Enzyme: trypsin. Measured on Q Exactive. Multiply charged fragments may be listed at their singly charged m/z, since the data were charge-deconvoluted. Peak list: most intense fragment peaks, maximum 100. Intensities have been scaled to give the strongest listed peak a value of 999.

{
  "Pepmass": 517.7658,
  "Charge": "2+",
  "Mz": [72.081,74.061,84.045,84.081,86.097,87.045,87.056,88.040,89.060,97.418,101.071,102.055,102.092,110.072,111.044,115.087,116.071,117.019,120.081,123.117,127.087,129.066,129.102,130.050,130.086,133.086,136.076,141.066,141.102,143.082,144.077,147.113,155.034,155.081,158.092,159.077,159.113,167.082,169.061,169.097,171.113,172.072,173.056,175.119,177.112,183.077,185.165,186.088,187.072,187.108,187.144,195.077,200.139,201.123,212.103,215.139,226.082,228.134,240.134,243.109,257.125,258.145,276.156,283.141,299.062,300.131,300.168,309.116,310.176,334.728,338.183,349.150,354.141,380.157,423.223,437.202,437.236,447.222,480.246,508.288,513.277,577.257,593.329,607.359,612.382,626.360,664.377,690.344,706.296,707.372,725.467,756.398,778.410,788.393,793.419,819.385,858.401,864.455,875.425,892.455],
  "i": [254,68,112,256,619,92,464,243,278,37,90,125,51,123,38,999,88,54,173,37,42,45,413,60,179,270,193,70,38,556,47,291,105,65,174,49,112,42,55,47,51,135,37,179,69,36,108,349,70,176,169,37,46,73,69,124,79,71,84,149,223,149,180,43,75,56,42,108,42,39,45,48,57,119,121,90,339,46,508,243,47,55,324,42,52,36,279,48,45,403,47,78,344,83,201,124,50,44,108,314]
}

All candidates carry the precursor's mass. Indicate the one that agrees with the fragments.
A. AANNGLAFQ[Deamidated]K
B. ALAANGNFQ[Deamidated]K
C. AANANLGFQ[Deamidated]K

The peptide is AANANLGFQ[Deamidated]K (C). Matched b and y ion counts: 8 for A, 3 for B and 10 for C.

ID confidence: secure, 99%
Peak identities: 147.113 y1, 276.156 y2, 423.223 y3, 480.246 y4, 593.329 y5, 707.372 y6, 778.410 y7, 892.455 y8, 143.082 b2, 257.125 b3, 129.102 y1-H2O, 130.086 y1-NH3, 258.145 y2-H2O, 690.344 y6-NH3, 875.425 y8-NH3, 115.087 a2, 300.131 internal-NAN, 447.222 internal-LGFQ[Deamidated], 84.081 imm(K-NH3), 86.097 imm(L/I), 87.056 imm(N), 120.081 imm(F)